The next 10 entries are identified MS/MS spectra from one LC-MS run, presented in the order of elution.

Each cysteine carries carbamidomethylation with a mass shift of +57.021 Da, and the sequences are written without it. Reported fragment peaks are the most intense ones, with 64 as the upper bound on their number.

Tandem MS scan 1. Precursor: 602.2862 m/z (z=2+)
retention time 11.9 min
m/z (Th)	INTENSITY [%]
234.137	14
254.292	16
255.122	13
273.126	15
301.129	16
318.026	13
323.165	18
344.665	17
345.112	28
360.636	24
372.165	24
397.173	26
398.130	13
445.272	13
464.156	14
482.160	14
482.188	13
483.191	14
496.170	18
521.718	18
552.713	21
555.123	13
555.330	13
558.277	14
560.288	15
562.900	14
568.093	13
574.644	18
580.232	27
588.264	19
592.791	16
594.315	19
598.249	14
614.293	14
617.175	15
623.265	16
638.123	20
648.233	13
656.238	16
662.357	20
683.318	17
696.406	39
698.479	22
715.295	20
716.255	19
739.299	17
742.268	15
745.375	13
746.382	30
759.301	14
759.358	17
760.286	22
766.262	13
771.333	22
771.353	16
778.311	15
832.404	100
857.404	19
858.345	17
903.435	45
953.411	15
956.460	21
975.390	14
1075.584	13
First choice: NWASGQDLQGK
P(correct): 0.90
PTMs: none
Monoisotopic mass: 1202.5680 Da
Precursor neutral mass: 1202.558 Da
Residues whose order the peaks leave open: N1-W2, G5-Q6, L8-K11
Marked peaks:
ion	m/z
a2	273.126
b2	301.129
b3	372.165
y4	445.272
y5	560.288
b7-NH3	742.268
y7	745.375
b7	759.301
y8	832.404
y9	903.435

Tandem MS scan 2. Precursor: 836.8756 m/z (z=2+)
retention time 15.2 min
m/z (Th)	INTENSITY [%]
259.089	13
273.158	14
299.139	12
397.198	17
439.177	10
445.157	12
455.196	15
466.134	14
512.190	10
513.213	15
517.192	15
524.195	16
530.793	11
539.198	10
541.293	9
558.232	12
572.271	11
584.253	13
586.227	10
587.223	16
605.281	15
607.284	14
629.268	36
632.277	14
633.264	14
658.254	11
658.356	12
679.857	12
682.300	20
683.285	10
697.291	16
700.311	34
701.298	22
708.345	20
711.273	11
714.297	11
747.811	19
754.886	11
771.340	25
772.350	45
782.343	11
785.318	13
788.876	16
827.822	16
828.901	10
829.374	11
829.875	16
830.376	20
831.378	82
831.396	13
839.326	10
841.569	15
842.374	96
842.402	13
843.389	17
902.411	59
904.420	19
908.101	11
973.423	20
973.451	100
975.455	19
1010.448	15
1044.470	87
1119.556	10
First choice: IGEEEAAAAPEAETER
P(correct): 0.90
PTMs: none
Monoisotopic mass: 1671.7588 Da
Precursor neutral mass: 1671.737 Da
Residues whose order the peaks leave open: I1-E5, P10-E11, A12-R16
Marked peaks:
ion	m/z
b5	558.232
y5	605.281
b6	629.268
b7-H2O	682.300
b7	700.311
b8	771.340
y7	831.378
b9	842.374
y8	902.411
y9	973.451
y10	1044.470

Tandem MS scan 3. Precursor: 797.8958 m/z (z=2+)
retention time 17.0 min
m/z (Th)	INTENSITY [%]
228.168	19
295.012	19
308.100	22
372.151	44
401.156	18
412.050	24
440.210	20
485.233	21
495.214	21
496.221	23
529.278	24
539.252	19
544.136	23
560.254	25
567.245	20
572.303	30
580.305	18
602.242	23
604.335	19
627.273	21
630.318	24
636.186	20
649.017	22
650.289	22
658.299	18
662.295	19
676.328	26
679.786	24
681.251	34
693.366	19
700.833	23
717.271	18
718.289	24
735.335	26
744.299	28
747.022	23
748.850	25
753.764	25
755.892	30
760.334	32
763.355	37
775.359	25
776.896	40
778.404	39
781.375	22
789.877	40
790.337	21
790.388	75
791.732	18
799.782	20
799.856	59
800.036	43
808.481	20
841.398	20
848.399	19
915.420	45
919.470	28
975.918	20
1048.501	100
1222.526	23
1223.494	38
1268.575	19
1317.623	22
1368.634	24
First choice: KVTSMESQTDDIIK
P(correct): 0.90
PTMs: none
Monoisotopic mass: 1593.7920 Da
Precursor neutral mass: 1593.777 Da
Residues whose order the peaks leave open: K1-V2, T3-M5, Q8-D11, I12-K14
Marked peaks:
ion	m/z
b2	228.168
b5-H2O	529.278
b6	676.328
b7	763.355
y8	919.470
y9	1048.501
b11	1222.526
b12-H2O	1317.623

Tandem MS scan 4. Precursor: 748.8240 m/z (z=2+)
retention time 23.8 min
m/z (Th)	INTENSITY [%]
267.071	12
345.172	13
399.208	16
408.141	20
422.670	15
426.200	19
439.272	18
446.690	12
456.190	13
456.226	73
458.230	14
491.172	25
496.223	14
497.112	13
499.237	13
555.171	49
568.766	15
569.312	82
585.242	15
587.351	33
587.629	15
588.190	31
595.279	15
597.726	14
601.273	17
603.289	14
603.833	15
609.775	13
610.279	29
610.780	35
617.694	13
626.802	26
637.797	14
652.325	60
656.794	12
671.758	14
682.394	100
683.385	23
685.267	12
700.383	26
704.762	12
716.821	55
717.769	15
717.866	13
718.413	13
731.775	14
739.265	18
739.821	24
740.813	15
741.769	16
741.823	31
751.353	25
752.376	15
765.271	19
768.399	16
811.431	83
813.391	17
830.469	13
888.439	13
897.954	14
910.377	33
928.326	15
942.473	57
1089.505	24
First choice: YDEM[+15.9949]MELLGSHR
P(correct): 0.99
PTMs: oxidation on M4
Monoisotopic mass: 1495.6436 Da
Precursor neutral mass: 1495.633 Da
Residues whose order the peaks leave open: Y1-D2, S10-R12
Marked peaks:
ion	m/z
y3	399.208
b3	408.141
y4	456.226
b4-CH4SO	491.172
b4	555.171
y5	569.312
y10-NH3 2+	601.273
y10 2+	609.775
y6	682.394
p-CH4SO 2+	716.821
p-H2O 2+	739.821
y7	811.431
b7	928.326
y8	942.473
y9	1089.505

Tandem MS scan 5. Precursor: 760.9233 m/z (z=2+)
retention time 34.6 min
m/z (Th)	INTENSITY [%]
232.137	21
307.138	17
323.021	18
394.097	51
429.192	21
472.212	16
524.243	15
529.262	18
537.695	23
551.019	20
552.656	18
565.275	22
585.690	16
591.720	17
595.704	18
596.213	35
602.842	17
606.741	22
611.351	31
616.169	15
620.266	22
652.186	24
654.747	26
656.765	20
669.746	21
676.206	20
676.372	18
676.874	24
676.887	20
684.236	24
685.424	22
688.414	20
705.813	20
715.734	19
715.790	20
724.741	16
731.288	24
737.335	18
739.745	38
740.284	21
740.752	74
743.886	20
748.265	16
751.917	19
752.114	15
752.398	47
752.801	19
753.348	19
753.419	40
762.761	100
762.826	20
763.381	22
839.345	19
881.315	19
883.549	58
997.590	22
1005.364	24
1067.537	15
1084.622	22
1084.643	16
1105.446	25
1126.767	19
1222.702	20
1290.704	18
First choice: AVEHSNVVINLIGR
P(correct): 0.90
PTMs: none
Monoisotopic mass: 1519.8471 Da
Precursor neutral mass: 1519.832 Da
Residues whose order the peaks leave open: A1-E3, I9-I12, G13-R14
Marked peaks:
ion	m/z
y2	232.137
b5	524.243
y11-NH3 2+	602.842
y11 2+	611.351
b6-H2O	620.266
y6	685.424
p-H2O 2+	751.917
p-NH3 2+	752.398
y8	883.549
y9	997.590
y10	1084.643

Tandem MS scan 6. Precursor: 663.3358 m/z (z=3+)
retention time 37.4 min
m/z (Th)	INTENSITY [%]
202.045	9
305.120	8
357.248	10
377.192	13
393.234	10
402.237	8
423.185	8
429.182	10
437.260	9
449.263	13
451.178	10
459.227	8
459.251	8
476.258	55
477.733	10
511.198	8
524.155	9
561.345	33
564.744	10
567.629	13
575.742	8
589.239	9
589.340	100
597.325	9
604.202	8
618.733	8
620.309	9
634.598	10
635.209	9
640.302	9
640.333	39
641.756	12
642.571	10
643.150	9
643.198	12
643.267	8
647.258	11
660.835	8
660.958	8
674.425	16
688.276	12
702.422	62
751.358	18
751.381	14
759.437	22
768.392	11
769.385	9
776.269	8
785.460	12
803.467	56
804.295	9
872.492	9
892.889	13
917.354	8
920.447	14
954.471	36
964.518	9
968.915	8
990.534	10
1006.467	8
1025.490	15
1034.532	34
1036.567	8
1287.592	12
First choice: RGYVLITCAWQNEIHK
P(correct): 0.99
PTMs: only the fixed ones
Monoisotopic mass: 1987.0098 Da
Precursor neutral mass: 1986.986 Da
Residues whose order the peaks leave open: R1-Y3, C8-A9, N12-K16
Marked peaks:
ion	m/z
b3	377.192
b7-H2O 2+	393.234
b7 2+	402.237
int(WQN)	429.182
b4-NH3	459.227
b4	476.258
y7 2+	477.733
a5	561.345
b5	589.340
y5	640.333
a6	674.425
b6	702.422
y6-NH3	751.358
y6	768.392
b7-H2O	785.460
b7	803.467
y7	954.471
b9	1034.532

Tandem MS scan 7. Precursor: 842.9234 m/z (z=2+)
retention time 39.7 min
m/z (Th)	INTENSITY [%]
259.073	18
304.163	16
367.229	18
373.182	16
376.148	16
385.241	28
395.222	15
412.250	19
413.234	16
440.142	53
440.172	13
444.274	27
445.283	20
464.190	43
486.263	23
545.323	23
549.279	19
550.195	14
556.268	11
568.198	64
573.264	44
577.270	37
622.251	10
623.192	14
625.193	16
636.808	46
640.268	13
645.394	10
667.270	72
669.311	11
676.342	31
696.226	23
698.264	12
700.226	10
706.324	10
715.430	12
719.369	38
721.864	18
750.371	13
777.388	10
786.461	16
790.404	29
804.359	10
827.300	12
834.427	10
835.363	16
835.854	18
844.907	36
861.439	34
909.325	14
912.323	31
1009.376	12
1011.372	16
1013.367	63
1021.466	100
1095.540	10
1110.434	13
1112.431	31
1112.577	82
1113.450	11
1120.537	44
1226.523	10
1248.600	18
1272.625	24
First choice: ELGICPNDAAVTPISK
P(correct): 0.90
PTMs: only the fixed ones
Monoisotopic mass: 1683.8502 Da
Precursor neutral mass: 1683.832 Da
Residues whose order the peaks leave open: E1-L2, G3-I4, P6-D8, A10-V11, P13-K16
Marked peaks:
ion	m/z
a4	385.241
b4-H2O	395.222
b4	413.234
y4	444.274
y5	545.323
b5	573.264
y12 2+	636.808
y7	715.430
y14 2+	721.864
y8	786.461
y11-NH3	1095.540
y11	1112.577
y12	1272.625

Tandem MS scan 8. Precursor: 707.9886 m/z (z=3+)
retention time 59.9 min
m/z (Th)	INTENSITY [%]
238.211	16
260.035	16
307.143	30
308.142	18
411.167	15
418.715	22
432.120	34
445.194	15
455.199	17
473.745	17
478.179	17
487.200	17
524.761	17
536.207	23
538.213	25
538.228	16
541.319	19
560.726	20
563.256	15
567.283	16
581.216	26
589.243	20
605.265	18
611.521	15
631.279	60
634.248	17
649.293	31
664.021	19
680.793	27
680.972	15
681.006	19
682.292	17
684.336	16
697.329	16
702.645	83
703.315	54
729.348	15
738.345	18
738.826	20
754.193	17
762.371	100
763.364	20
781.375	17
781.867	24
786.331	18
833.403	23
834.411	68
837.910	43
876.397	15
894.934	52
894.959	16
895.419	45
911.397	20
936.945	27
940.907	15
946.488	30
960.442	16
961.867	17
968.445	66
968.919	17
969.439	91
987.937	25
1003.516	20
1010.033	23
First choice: WM[+15.9949]DLSEHGFGLALLNDCK
P(correct): 0.98
PTMs: oxidation on M2
Monoisotopic mass: 2120.9659 Da
Precursor neutral mass: 2120.944 Da
Residues whose order the peaks leave open: D3-F9, N15-D16, C17-K18
Marked peaks:
ion	m/z
y2	307.143
y8 2+	473.745
y4	536.207
y10-NH3 2+	567.283
y5-H2O	631.279
y5	649.293
b12 2+	680.793
y6	762.371
y7	833.403
y16 2+	894.934
y8	946.488
y17 2+	968.445
y9	1003.516

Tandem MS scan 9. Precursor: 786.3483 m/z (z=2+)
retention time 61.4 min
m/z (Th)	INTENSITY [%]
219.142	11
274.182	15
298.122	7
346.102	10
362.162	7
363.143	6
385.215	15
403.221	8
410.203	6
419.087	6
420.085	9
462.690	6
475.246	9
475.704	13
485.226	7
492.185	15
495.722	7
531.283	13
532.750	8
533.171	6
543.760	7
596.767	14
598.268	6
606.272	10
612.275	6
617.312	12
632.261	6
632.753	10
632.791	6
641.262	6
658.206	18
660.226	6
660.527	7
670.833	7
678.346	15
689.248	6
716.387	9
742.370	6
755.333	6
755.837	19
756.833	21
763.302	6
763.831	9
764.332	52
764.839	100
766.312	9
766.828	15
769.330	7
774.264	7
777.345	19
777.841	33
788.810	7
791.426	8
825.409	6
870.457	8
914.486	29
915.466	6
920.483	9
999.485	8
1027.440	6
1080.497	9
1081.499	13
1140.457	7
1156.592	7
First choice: MSAMACEIFNELR
P(correct): 0.90
PTMs: only the fixed ones
Monoisotopic mass: 1570.6942 Da
Precursor neutral mass: 1570.682 Da
Residues whose order the peaks leave open: M1-A5, N10-R13
Marked peaks:
ion	m/z
b5	492.185
y4	531.283
y10-H2O 2+	632.791
y5	678.346
p-H2O 2+	777.345
p-NH3 2+	777.841
y6	791.426
y7	920.483
y8	1080.497

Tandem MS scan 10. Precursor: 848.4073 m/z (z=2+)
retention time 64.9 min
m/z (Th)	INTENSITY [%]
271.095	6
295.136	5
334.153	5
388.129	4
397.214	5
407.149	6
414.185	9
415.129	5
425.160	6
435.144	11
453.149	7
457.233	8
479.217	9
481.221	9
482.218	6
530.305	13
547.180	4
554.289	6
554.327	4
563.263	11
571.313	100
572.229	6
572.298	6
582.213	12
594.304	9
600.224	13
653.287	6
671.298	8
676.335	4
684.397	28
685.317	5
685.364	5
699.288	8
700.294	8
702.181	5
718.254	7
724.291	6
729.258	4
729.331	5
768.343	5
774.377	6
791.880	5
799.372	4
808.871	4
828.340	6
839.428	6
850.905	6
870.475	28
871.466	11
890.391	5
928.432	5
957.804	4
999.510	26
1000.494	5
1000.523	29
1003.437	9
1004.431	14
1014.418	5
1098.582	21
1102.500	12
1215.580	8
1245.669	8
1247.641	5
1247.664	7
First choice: WFFLVNDEDNQIR
P(correct): 0.90
PTMs: none
Monoisotopic mass: 1694.8053 Da
Precursor neutral mass: 1694.800 Da
Residues whose order the peaks leave open: W1-F2, N6-D7, E8-D9, N10-R13
Marked peaks:
ion	m/z
b2	334.153
b3	481.221
y4	530.305
b4	594.304
y6	774.377
y8	1003.437
y9	1102.500
y10	1215.580
Probable co-eluting peptide: NSSYFVEWIPNNVK [z=2] - y5 571.313, y6 684.397, y7 870.475, y9 1098.582

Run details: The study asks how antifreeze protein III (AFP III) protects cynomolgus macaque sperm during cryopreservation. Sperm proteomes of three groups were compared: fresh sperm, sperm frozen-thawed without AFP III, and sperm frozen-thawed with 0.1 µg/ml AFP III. Recorded for this sample: organism: Macaca fascicularis; material: sperm. The protein sample was treated with trypsin for digestion. Recorded on timsTOF Pro.